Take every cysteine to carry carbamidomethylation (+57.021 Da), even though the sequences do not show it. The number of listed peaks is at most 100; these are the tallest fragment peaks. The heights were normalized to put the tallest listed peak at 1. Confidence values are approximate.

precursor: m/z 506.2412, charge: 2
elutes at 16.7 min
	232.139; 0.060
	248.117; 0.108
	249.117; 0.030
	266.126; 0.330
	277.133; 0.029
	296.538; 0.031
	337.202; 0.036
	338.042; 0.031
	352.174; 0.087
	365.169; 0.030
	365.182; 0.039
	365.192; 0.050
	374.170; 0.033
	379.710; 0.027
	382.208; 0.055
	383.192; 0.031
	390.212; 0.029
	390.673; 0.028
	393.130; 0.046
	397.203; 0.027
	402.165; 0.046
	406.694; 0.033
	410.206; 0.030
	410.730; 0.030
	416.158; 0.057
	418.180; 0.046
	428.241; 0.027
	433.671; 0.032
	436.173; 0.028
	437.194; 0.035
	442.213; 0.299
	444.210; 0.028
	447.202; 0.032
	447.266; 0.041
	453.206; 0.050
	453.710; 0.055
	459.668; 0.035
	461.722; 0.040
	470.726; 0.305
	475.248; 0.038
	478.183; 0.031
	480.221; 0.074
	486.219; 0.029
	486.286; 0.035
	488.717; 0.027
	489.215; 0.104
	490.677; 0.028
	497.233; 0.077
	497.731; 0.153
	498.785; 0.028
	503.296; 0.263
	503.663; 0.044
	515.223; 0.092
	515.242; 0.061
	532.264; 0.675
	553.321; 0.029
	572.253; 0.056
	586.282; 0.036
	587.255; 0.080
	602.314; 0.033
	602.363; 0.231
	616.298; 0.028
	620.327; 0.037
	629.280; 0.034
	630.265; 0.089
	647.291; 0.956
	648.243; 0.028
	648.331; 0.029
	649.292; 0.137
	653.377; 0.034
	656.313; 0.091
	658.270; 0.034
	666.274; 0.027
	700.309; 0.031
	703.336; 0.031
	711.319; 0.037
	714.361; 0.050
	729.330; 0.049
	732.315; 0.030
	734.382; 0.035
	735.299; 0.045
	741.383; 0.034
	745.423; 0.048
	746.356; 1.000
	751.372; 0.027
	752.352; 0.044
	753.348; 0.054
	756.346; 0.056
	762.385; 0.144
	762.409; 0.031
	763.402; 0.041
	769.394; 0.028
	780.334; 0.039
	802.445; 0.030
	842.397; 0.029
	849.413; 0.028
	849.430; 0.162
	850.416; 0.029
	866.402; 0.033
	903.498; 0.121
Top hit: AGHVDYHGR [confident, 99%]
Molecular formula: C43H62N16O13 | Mass error: -0.4 ppm | Intensity explained: 57% | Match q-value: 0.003 | Order not shown by the fragments: Y6-H7, G8-R9
Annotation: 232.14 is y2; 532.26 is y4; 647.29 is y5; 746.36 is y6; 442.21 is y7(2+); 470.73 is y8(2+); 266.13 is b3; 365.19 is b4; 480.22 is b5; 780.33 is b7; 390.67 is b7(2+); 352.17 is y3-17; 515.24 is y4-17; 629.28 is y5-18; 630.27 is y5-17; 729.33 is y6-17; 365.17 is y6-17(2+); 866.40 is y7-17; 461.72 is y8-18(2+); 248.12 is b3-18; 752.35 is a7; 497.23 is p-18(2+); 497.73 is p-17(2+); 416.16 is internal DYH; 515.22 is internal HVDY

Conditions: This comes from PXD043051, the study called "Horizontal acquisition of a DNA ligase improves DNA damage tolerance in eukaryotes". The sample derives from Adineta vaga. Enzyme used for proteolysis: trypsin. What were the spectra measured on? timsTOF Pro.